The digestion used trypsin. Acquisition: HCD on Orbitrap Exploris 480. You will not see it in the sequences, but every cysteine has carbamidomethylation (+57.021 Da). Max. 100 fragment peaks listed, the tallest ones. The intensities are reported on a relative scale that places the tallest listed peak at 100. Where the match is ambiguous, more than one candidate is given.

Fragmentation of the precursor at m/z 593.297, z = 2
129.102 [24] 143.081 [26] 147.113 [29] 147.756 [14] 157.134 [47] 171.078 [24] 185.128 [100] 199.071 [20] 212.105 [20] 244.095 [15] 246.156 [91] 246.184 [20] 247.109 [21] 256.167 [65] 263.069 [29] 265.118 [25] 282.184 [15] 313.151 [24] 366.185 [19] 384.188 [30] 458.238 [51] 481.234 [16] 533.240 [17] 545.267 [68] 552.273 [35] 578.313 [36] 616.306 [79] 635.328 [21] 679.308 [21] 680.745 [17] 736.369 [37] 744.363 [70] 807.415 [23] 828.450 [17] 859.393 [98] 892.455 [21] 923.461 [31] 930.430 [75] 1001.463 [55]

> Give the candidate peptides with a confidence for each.
LAAADQASPDAR
Confidence in the match: 99%
Competing matches: n/a

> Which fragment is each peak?
246.156	y2
458.238	y4
545.267	y5
616.306	y6
744.363	y7
859.393	y8
930.430	y9
1001.463	y10
185.128	b2
256.167	b3
552.273	b6-H2O
157.134	a2
143.081	int. AA
244.095	int. DQ
384.188	int. QASP

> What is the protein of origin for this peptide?
Uncharacterized protein (RvY_03585-1, A0A1D1UVP7, Ramazzottius varieornatus), residues 42 to 53.